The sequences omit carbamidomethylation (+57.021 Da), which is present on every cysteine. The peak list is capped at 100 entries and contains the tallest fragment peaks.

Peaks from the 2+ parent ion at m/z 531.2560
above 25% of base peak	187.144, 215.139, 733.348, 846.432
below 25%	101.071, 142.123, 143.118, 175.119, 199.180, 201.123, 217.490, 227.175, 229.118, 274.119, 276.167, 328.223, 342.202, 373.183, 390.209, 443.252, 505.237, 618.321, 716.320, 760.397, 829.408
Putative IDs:
1. DWAEAVGASR	highly likely
Mods: none
Elemental formula: C45H68N14O16
Calculated mass: 1060.4938 Da
Share of listed intensity explained: 7%
Backbone bonds with an ion: 3 of 9
Observed mass: 1060.497 Da
Peak labels: 175.119 is y1; 390.209 is y4; 760.397 is y8; 373.183 is y4-NH3; 274.119 is a2
Probable co-eluting peptide: TLLDIDNTR, charge 2, m/z 530.79; its peaks: 215.139 is b2; 276.167 is y2; 328.223 is b3; 443.252 is b4; 505.237 is y4; 618.321 is y5; 733.348 is y6; 846.432 is y7

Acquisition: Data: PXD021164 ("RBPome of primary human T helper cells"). Species: Homo sapiens. The study maps RNA-binding proteins (the RBPome) of primary T helper cells by UV crosslinking followed by oligo-dT RNA interactome capture and orthogonal organic phase separation. This human RNA interactome capture subset compares UV-crosslinked with non-crosslinked CD4+ T cell blasts cultured under TH0 conditions from separate donors, plus one induced regulatory T cell sample. Conditions of this sample: material: induced regulatory CD4+ T cells; treatment: UV crosslinking; extract: oligo-dT RNA interactome capture eluate, RNase treated. Digest: trypsin. Note that the data were acquired on Q Exactive HF with HCD fragmentation.